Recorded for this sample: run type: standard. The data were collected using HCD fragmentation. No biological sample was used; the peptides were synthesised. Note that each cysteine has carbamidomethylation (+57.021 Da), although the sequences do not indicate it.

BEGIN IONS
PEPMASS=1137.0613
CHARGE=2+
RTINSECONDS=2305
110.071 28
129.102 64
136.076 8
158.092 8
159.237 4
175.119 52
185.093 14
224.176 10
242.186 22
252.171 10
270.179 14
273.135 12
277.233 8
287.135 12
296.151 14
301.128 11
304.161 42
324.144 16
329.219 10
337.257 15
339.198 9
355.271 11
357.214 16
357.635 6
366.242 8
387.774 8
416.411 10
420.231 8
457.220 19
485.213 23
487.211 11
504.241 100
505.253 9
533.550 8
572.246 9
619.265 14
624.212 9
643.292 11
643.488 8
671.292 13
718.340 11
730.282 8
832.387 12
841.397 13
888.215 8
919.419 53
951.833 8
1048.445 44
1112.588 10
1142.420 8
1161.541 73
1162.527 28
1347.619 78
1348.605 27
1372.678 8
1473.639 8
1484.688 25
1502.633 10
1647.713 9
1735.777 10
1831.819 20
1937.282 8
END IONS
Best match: LKLSPSYHWLESNVDAEER
Probability: 0.95
Elemental formula: C101H153N27O33
Precursor error: -1.9 ppm
Share of listed intensity explained: 67%
Residues the ladder does not order: L1-K2, P5-S6, A16-E17
Fragment matches: imm. H 110.071, imm. Y 136.076, y1-NH3 158.092, y1 175.119, int. SP 185.093, b2-H2O 224.176, b2 242.186, int. YH-CO 273.135, y2-NH3 287.135, int. HW-CO 296.151, int. YH 301.128, y2 304.161, int. HW 324.144, int. KLS 329.219, b3-H2O 337.257, b3 355.271, int. PSYH 485.213, y4-NH3 487.211, y4 504.241, y5 619.265, int. PSYHW 671.292, y6 718.340, y7 832.387, y8 919.419, y9 1048.445, b9 1112.588, y10 1161.541, y11 1347.619, y12 1484.688, y13 1647.713, y15 1831.819